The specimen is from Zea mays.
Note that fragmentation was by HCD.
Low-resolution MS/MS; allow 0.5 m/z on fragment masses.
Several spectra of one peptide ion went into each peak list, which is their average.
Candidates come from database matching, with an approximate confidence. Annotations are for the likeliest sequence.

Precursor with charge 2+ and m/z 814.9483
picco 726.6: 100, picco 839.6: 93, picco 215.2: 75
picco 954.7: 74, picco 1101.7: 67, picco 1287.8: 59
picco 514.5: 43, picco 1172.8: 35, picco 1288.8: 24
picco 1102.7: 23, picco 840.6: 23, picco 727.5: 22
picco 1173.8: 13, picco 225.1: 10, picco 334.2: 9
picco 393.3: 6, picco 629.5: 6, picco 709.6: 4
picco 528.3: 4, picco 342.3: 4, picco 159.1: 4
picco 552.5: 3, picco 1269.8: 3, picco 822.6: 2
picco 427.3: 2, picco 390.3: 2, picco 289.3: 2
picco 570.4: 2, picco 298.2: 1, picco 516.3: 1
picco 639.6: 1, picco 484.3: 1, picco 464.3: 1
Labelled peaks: 514.5 y4 | 629.5 y5 +D | 726.6 y6 +P | 839.6 y7 +L | 954.7 y8 +D | 1101.7 y9 +F | 1172.8 y10 +A | 1287.8 y11 +D | 342.3 b3 +ELV | 528.3 b5 +DA | 709.6 y6-NH3 | 822.6 y7-NH3 | 1269.8 y11-H2O | 225.1 b2-H2O | 215.2 a2 | 727.5 y6+i | 840.6 y7+i | 1102.7 y9+i | 1173.8 y10+i | 1288.8 y11+i
Suggested sequence: ELVDAFDLPDLIIR (99%)
Molecular formula: C75H121N17O23
Calculated mass: 1627.8821 Da
Matched intensity: 95%